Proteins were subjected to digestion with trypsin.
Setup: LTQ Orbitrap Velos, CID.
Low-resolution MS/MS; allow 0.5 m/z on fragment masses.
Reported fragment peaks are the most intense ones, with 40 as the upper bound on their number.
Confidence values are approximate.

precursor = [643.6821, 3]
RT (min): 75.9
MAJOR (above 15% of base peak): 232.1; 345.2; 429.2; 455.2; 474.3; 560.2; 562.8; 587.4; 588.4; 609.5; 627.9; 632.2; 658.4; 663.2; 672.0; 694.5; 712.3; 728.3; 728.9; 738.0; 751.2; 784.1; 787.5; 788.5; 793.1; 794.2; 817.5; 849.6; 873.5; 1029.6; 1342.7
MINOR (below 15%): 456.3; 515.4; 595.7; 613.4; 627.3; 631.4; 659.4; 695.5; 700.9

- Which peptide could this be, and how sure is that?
  VNQIGTVSETLEAIELGR
ID confidence: 99%

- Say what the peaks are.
  232.1 [y2], 345.2 [y3], 474.3 [y4], 587.4 [y5], 658.4 [y6], 787.5 [y7], 609.5 [y11^2], 738.0 [y14^2], 455.2 [b4], 613.4 [b6], 712.3 [b7], 1029.6 [b10], 515.4 [b10^2], 1342.7 [b13], 672.0 [b13^2], 728.3 [b14^2], 793.1 [b15^2], 849.6 [b16^2], 694.5 [b7-18], 562.8 [b11-18^2], 627.3 [b12-18^2], 663.2 [b13-18^2], 784.1 [b15-18^2], 700.9 [y13-17^2 or y13-18^2], 588.4 [y5 iso1], 659.4 [y6 iso1], 788.5 [y7 iso1]

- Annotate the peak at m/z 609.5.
  m/z 609.5 is y11^2: the last 11 residues (SETLEAIELGR), charge 2+.

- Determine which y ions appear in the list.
  y2, y3, y4, y5, y6, y7, y11 and y14.